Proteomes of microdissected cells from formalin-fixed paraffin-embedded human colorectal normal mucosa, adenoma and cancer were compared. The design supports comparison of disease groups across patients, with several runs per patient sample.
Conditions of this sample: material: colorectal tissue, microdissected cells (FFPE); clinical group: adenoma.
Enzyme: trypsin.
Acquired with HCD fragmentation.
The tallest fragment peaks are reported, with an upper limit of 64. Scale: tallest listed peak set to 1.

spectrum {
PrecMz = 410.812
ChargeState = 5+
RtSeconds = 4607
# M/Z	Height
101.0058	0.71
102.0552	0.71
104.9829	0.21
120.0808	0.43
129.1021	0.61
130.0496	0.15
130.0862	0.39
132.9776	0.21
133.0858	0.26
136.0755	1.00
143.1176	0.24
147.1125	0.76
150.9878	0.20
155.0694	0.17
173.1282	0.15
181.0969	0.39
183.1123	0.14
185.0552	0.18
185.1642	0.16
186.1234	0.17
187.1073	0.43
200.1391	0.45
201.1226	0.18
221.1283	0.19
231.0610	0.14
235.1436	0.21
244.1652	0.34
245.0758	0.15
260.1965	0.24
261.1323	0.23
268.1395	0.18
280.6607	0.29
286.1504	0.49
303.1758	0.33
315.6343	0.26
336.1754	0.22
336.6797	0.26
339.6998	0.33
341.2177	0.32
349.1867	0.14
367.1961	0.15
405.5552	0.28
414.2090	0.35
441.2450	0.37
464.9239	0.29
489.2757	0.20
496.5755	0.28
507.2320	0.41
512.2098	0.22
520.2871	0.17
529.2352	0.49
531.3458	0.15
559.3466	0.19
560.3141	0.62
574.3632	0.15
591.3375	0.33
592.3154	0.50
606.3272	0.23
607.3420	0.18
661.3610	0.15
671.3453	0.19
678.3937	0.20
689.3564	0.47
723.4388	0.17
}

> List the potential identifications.
REQDEAYRLSLEADRAK
Certainty: 0.99
Close rivals: none found

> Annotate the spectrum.
102.0552 Imm-E; 129.1021 y1-H2O; 130.0862 y1-NH3; 136.0755 Imm-Y; 147.1125 y1; 200.1391 y2-H2O; 201.1226 y2-NH3; 268.1395 b2-H2O; 280.6607 y5²⁺; 286.1504 b2; 336.1754 y6-H2O²⁺; 414.2090 b3; 441.2450 y11³⁺; 464.9239 y12³⁺; 489.2757 y4; 512.2098 b4-NH3; 520.2871 internal-YRLS; 529.2352 b4; 560.3141 y5; 661.3610 y11²⁺; 671.3453 y6-H2O; 689.3564 y6

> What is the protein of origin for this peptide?
FAS-associated factor 1 (FAF1, Q9UNN5), residues 509 to 525.

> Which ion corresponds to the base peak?
The annotation at m/z 136.0755 is Imm-Y, which stands for the immonium ion of tyrosine.

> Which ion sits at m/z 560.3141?
At m/z 560.3141 the ion is y5, which denotes the last 5 residues (ADRAK), charge 1+.